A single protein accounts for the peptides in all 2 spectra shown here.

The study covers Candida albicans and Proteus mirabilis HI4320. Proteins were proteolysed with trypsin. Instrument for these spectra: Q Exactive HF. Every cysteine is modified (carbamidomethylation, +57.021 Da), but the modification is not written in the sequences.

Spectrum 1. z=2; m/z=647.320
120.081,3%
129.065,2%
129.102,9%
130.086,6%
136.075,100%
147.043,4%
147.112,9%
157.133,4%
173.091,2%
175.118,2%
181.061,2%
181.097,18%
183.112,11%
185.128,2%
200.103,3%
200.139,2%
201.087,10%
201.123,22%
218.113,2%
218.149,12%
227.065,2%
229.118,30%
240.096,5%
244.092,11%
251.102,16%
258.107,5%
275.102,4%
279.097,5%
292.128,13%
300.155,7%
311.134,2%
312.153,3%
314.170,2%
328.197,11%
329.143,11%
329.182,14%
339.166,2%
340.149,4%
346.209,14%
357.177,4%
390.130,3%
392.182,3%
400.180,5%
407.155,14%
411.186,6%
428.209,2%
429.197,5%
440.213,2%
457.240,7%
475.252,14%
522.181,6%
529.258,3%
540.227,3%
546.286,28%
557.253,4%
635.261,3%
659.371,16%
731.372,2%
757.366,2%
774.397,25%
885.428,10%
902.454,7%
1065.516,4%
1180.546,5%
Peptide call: IDYQDIAEQAK
Est. probability: 99%
Interpreted peaks: {"y1": 147.112, "y2": 218.149, "y3": 346.209, "y4": 475.252, "y5": 546.286, "y6": 659.371, "y7": 774.397, "y8": 902.454, "y9": 1065.516, "y10": 1180.546, "b2": 229.118, "b3": 392.182, "b5": 635.261, "y1-H2O": 129.102, "y1-NH3": 130.086, "y2-H2O": 200.139, "y3-H2O": 328.197, "y3-NH3": 329.182, "y4-H2O": 457.240, "y5-NH3": 529.258, "y7-NH3": 757.366, "y8-NH3": 885.428, "a2": 201.123, "internal-IA-CO": 157.133, "internal-AE-CO": 173.091, "internal-IA": 185.128, "internal-QA": 200.103, "internal-AE": 201.087, "internal-EQ-H2O": 240.096, "internal-QD": 244.092, "internal-DY-CO": 251.102, "internal-EQ": 258.107, "internal-DY": 279.097, "internal-YQ": 292.128, "internal-DIA": 300.155, "internal-AEQ-H2O": 311.134, "internal-IAE": 314.170, "internal-AEQ": 329.143, "internal-QDI": 357.177, "internal-AEQA": 400.180, "internal-DYQ": 407.155, "internal-DIAE": 429.197, "internal-DYQD": 522.181, "Imm-Y": 136.075}

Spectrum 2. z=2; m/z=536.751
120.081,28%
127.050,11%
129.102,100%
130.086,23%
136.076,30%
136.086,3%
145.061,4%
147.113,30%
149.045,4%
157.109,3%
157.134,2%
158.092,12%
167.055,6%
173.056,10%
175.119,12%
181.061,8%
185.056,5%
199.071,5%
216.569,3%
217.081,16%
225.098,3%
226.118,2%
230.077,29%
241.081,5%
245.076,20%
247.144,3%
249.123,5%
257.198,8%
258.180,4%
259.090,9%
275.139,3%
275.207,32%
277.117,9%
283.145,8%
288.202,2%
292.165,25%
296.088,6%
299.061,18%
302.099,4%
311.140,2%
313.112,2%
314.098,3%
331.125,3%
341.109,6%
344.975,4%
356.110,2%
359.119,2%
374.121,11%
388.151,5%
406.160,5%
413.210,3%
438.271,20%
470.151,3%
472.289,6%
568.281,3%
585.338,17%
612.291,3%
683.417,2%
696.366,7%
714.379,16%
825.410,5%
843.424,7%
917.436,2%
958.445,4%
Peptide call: GGDEEFYKK
Est. probability: 99%
Interpreted peaks: {"y1": 147.113, "y2": 275.207, "y3": 438.271, "y4": 585.338, "y5": 714.379, "y6": 843.424, "y7": 958.445, "b3": 230.077, "b4": 359.119, "y1-H2O": 129.102, "y1-NH3": 130.086, "y2-H2O": 257.198, "y2-NH3": 258.180, "y5-H2O": 696.366, "y6-H2O": 825.410, "y6-H2O++": 413.210, "b4-H2O": 341.109, "b5-H2O": 470.151, "a4": 331.125, "internal-GD-CO": 145.061, "internal-GD": 173.056, "internal-DE-CO": 217.081, "internal-EE-H2O": 241.081, "internal-DE": 245.076, "internal-EF-CO": 249.123, "internal-EE": 259.090, "internal-EF": 277.117, "internal-FY-CO": 283.145, "internal-YK": 292.165, "internal-GDE": 302.099, "internal-FY": 311.140, "internal-DEE-H2O": 356.110, "internal-DEE": 374.121, "internal-EEF-H2O": 388.151, "internal-EEF": 406.160, "Imm-F": 120.081, "Imm-Y": 136.076}

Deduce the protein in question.
Serine hydroxymethyltransferase (glyA, B4EZV5, Proteus mirabilis).

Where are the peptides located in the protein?
IDYQDIAEQAK (153-163), GGDEEFYKK (243-251).

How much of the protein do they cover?
20 out of 417 residues (5%).